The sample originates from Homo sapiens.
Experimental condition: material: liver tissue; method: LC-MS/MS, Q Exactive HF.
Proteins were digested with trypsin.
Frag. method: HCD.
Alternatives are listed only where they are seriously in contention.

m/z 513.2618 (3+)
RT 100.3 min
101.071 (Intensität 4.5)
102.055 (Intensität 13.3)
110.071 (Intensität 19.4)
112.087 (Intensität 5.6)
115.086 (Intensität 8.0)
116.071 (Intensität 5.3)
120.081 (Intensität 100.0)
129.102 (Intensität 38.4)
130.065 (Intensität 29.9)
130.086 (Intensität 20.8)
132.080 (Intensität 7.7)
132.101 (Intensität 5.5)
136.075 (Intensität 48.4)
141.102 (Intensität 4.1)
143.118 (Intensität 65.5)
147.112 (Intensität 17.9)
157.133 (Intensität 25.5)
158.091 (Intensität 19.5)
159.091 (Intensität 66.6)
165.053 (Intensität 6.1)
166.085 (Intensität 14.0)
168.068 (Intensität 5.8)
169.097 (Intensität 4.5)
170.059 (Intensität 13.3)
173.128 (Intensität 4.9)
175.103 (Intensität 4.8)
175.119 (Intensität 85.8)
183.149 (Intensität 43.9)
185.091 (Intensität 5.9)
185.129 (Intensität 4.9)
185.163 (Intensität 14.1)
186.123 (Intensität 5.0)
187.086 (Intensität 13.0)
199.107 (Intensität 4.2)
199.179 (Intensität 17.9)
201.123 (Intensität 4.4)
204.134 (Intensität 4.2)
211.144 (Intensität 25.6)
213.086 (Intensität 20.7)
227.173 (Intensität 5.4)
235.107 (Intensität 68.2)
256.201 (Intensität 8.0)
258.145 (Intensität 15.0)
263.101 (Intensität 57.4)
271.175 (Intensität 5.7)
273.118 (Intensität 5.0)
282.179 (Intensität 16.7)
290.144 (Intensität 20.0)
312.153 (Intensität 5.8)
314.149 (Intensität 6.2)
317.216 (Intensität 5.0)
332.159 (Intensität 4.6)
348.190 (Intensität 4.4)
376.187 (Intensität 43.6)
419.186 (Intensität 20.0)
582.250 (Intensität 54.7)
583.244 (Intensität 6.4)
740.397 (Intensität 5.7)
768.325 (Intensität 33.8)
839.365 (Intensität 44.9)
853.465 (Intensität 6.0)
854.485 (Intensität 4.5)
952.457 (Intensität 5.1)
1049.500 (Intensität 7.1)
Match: DFLIPIAWYEDR
Confidence: high, 99%
Monoisotopic mass: 1536.7613 Da
Precursor error: +1.5 ppm
Bond coverage: 10 of 11
Protein match: Homogentisate 1,2-dioxygenase (HGD, Q93099)
Observed mass: 1536.764 Da
Assigned peaks:
imm E 102.055
imm R-NH3 112.087
imm F 120.081
imm Y 136.075
int IA-CO 157.133
y1-NH3 158.091
imm W 159.091
y1 175.119
int IP-CO 183.149
int IA 185.129
int LI-CO 199.179
int IP 211.144
int LI 227.173
a2 235.107
b2 263.101
y2-NH3 273.118
int PIA 282.179
y2 290.144
a3 348.190
b3 376.187
y3 419.186
y4 582.250
y5 768.325
y6 839.365
y7 952.457
y8 1049.500